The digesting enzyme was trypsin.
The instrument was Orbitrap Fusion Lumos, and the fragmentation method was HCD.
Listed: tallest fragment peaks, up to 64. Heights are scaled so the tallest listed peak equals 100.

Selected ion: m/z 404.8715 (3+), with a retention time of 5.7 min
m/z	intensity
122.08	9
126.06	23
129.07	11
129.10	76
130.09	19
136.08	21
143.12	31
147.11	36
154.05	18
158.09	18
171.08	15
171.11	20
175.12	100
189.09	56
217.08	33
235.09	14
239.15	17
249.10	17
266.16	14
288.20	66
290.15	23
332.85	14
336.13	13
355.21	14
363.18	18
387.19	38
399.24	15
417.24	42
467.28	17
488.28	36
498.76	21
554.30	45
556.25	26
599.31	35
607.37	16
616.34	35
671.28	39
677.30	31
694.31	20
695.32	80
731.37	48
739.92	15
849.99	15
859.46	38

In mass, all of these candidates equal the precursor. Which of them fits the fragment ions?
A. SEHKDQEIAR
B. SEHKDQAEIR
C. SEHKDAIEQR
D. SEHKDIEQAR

The answer is B, SEHKDQAEIR. Count the b and y ions that match: 7 for A, 9 for B, 6 for C and 6 for D.

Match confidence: near certain, 99%
Fragment annotation: y1-NH3 = 158.09 | y1 = 175.12 | a2 = 189.09 | b2 = 217.08 | internal HK = 266.16 | y2 = 288.20 | y8 3+ = 332.85 | b3-H2O = 336.13 | y3-H2O = 399.24 | y3 = 417.24 | y4 = 488.28 | y8 2+ = 498.76 | y5-NH3 = 599.31 | y5 = 616.34 | y6 = 731.37 | y7 = 859.46